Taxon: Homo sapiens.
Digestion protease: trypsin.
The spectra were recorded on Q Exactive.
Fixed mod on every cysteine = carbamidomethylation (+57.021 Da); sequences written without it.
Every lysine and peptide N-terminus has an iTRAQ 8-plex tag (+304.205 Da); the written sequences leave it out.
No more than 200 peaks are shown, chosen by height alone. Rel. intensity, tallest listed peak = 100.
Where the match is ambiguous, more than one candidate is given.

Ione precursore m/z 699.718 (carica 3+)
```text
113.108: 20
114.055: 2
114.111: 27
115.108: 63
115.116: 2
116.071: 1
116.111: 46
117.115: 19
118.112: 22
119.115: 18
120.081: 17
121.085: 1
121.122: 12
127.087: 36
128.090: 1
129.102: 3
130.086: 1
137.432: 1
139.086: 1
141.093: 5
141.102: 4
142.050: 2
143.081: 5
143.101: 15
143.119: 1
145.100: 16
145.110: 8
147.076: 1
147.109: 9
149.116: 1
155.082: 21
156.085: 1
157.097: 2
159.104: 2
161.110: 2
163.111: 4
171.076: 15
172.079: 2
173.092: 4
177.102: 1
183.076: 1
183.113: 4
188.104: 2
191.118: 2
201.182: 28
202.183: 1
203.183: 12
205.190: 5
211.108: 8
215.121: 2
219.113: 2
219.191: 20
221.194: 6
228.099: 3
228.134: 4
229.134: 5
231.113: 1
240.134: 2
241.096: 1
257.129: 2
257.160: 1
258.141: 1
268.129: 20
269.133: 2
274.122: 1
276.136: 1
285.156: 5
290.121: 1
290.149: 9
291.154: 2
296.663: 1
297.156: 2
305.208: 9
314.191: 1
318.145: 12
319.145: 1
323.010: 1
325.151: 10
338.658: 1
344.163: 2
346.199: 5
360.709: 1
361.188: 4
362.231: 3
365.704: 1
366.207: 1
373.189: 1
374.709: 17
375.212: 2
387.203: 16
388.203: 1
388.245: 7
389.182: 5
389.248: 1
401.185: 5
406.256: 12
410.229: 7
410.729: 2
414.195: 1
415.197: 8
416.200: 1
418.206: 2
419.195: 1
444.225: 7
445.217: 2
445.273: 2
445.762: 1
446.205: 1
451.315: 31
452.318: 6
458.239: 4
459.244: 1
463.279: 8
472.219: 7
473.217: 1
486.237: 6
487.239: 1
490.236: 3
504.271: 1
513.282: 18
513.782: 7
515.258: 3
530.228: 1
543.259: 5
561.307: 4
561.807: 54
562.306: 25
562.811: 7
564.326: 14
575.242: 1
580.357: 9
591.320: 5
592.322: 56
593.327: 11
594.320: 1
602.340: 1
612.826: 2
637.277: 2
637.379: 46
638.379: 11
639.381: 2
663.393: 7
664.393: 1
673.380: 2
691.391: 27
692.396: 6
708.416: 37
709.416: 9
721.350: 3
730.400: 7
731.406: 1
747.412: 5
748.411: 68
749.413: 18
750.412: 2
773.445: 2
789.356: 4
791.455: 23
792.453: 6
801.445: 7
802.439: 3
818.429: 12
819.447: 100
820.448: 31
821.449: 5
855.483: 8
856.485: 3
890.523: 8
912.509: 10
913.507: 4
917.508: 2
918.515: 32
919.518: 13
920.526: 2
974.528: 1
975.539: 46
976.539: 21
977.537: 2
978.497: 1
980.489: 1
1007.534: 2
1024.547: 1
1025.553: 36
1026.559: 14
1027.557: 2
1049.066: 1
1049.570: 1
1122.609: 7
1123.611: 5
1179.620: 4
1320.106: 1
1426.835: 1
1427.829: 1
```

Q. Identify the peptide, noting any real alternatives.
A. TGEVGAVGPP[Oxidation]GFAGEK
Chance of being right: 90%

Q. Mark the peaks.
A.
| m/z | ion |
|---|---|
| 451.315 | y1 |
| 580.357 | y2 |
| 637.379 | y3 |
| 708.416 | y4 |
| 855.483 | y5 |
| 912.509 | y6 |
| 1025.553 | y7 |
| 513.282 | y7^2 |
| 1122.609 | y8 |
| 561.807 | y8^2 |
| 1179.620 | y9 |
| 406.256 | b1 |
| 463.279 | b2 |
| 592.322 | b3 |
| 691.391 | b4 |
| 748.411 | b5 |
| 819.447 | b6 |
| 918.515 | b7 |
| 975.539 | b8 |
| 346.199 | y4-17^2 |
| 1007.534 | y7-18 |
| 504.271 | y7-18^2 |
| 445.273 | b2-18 |
| 673.380 | b4-18 |
| 730.400 | b5-18 |
| 801.445 | b6-18 |
| 564.326 | a3 |
| 663.393 | a4 |
| 791.455 | a6 |
| 890.523 | a7 |
| 1049.066 | p^2 |
| 127.087 | internal-GP-28 |
| 129.102 | internal-VG-28 |
| 143.081 | internal-P[Oxidation]G-28 |
| 155.082 | internal-GP |
| 157.097 | internal-VG |
| 171.076 | internal-P[Oxidation]G |
| 183.113 | internal-PP[Oxidation]-28 |
| 191.118 | internal-FA-28 |
| 211.108 | internal-PP[Oxidation] |
| 219.113 | internal-FA |
| 228.134 | internal-VGA |
| 268.129 | internal-GPP[Oxidation] |
| 285.156 | internal-GAVG |
| 318.145 | internal-P[Oxidation]GF |
| 325.151 | internal-GPP[Oxidation]G |
| 389.182 | internal-P[Oxidation]GFA |
| 415.197 | internal-PP[Oxidation]GF |
| 446.205 | internal-P[Oxidation]GFAG |
| 575.242 | internal-P[Oxidation]GFAGE |
| 305.208 | cleaved tag |
| 113.108 | reporter ion |
| 114.111 | reporter ion |
| 115.108 | reporter ion |
| 115.116 | reporter ion |
| 116.111 | reporter ion |
| 117.115 | reporter ion |
| 118.112 | reporter ion |
| 119.115 | reporter ion |
| 121.122 | reporter ion |
| 128.090 | internal-GP-28 M+1 |
| 156.085 | internal-GP M+1 |
| 172.079 | internal-P[Oxidation]G M+1 |
| 269.133 | internal-GPP[Oxidation] M+1 |
| 319.145 | internal-P[Oxidation]GF M+1 |
| 416.200 | internal-PP[Oxidation]GF M+1 |
| 452.318 | y1 M+1 |
| 513.782 | y7^2 M+1 |
| 562.306 | y8^2 M+1 |
| 562.811 | y8^2 M+2 |
| 593.327 | b3 M+1 |
| 638.379 | y3 M+1 |
| 639.381 | y3 M+2 |
| 664.393 | a4 M+1 |
| 692.396 | b4 M+1 |
| 709.416 | y4 M+1 |
| 731.406 | b5-18 M+1 |
| 749.413 | b5 M+1 |
| 750.412 | b5 M+2 |
| 792.453 | a6 M+1 |
| 820.448 | b6 M+1 |
| 821.449 | b6 M+2 |
| 856.485 | y5 M+1 |
| 913.507 | y6 M+1 |
| 919.518 | b7 M+1 |
| 920.526 | b7 M+2 |
| 976.539 | b8 M+1 |
| 977.537 | b8 M+2 |
| 1026.559 | y7 M+1 |
| 1027.557 | y7 M+2 |
| 1049.570 | p^2 M+1 |
| 1123.611 | y8 M+1 |

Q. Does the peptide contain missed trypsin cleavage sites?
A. No missed sites.

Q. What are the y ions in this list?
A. y1, y2, y3, y4, y5, y6, y7, y8 and y9.

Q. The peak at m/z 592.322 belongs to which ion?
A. The identity of the m/z 592.322 peak is b3: the first 3 residues (TGE), charge 1+.

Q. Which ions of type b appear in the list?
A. b1, b2, b3, b4, b5, b6, b7 and b8.